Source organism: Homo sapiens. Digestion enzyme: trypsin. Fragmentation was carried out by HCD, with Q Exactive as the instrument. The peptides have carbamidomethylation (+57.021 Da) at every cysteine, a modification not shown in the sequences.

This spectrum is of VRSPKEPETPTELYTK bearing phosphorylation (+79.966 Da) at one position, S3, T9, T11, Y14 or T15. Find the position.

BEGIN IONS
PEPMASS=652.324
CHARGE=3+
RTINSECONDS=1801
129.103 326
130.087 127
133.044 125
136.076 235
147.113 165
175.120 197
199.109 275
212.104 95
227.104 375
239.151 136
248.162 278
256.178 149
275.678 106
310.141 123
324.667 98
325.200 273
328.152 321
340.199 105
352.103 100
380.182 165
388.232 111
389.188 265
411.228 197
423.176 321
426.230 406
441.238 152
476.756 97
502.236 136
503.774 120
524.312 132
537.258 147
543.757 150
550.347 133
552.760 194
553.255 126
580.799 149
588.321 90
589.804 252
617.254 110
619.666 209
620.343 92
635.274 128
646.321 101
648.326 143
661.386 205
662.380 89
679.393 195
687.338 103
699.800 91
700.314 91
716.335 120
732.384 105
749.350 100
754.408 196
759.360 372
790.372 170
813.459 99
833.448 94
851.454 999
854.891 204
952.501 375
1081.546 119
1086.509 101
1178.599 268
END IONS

b3 at 423.176, y8 at 952.501 and y10 at 1178.599 can be explained by S3 but not by T9. There is a fit between y7++ at 426.230, y7 at 851.454 and y8 at 952.501 and S3, and none between y7++ at 426.230, y7 at 851.454 and y8 at 952.501 and T11. When tested against y7++ at 426.230, y7 at 851.454 and y8 at 952.501, the placement at S3 holds and the placement at Y14 does not. The modified site is S3, giving VRS[Phospho]PKEPETPTELYTK.

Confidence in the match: 99%
Fragment assignments:
mz,ion
147.113,y1
248.162,y2
411.228,y3
524.312,y4
754.408,y6
851.454,y7
426.230,y7++
952.501,y8
476.756,y8++
1081.546,y9
1178.599,y10
589.804,y10++
256.178,b2
423.176,b3
648.326,b5
324.667,b5++
389.188,b6++
502.236,b8++
552.760,b9++
716.335,b12++
129.103,y1-H2O
130.087,y1-NH3
833.448,y7-H2O
580.799,y10-H2O++
239.151,b2-NH3
325.200,b3-H3PO4
550.347,b5-H3PO4
275.678,b5-H3PO4++
679.393,b6-H3PO4
759.360,b6-H2O
340.199,b6-H3PO4++
380.182,b6-H2O++
1086.509,b9-H2O
503.774,b9-H3PO4++
543.757,b9-H2O++
619.666,precursor-H3PO4+++
646.321,precursor-H2O+++
199.109,TP internal
227.104,EP internal
310.141,PET-H2O internal
328.152,PET internal
441.238,PTEL internal
136.076,immonium Y